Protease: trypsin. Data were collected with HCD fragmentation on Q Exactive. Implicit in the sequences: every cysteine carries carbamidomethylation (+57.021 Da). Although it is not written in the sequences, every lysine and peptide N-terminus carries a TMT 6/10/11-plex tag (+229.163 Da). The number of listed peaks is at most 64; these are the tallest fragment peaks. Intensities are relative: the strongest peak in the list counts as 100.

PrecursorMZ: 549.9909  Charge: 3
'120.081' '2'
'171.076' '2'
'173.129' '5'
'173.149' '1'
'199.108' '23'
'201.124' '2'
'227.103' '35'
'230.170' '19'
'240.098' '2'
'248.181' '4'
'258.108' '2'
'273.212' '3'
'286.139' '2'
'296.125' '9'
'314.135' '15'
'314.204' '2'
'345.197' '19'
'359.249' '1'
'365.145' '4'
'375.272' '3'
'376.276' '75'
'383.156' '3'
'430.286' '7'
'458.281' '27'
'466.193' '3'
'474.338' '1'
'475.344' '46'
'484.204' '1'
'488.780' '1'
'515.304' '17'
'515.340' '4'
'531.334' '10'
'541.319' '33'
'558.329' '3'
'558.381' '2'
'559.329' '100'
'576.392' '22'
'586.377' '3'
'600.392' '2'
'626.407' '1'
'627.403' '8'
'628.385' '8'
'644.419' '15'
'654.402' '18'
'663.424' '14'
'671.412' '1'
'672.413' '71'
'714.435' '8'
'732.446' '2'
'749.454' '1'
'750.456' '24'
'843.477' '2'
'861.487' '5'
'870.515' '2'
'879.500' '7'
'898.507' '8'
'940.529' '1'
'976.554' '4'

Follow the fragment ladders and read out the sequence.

Precursor m/z 549.9909 at 3+ works out to 1646.951 Da neutral mass.

y series from the C-terminal end, starting value H2O + H+ (19.018):
y1 376.276: +357.258 = K(+229.16)
y2 475.344: +99.068 = V
y3 576.392: +101.048 = T
y4 663.424: +87.032 = S
y5 750.456: +87.032 = S
y6 879.500: +129.044 = E
y7 976.554: +97.054 = P
Spacing between the final y ion and MH+: 671.40 = a gap of unknown composition

b-ion series, N-terminus onward, starting at 1.007 (a proton):
b1 345.197: +344.190 = D with the terminal +229.16
b2 458.281: +113.084 = L/I
b3 559.329: +101.048 = T
b4 672.413: +113.084 = L/I
b6 898.507: +226.094 = possibly E + P (order not shown)

Result: DLTIPESSTVK, 1646.950 Da (calculated). The mass differences alone cannot distinguish L from I.

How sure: 0.99
Peak identities: internal-TV-CO at 173.13, internal-PE-CO at 199.11, internal-TV at 201.12, internal-PE at 227.10, whole tag at 230.17, internal-PES-H2O at 296.13, internal-PES at 314.14, b1+ at 345.20, y1-NH3+ at 359.25, y1+ at 376.28, a2+ at 430.29, b2+ at 458.28, y2+ at 475.34, y7++ at 488.78, a3+ at 531.33, b3-H2O+ at 541.32, y3-H2O+ at 558.38, b3+ at 559.33, y3+ at 576.39, a4+ at 644.42, b4-H2O+ at 654.40, y4+ at 663.42, b4+ at 672.41, y5-H2O+ at 732.45, y5+ at 750.46, y6-H2O+ at 861.49, a6+ at 870.52, y6+ at 879.50, b6+ at 898.51, y7+ at 976.55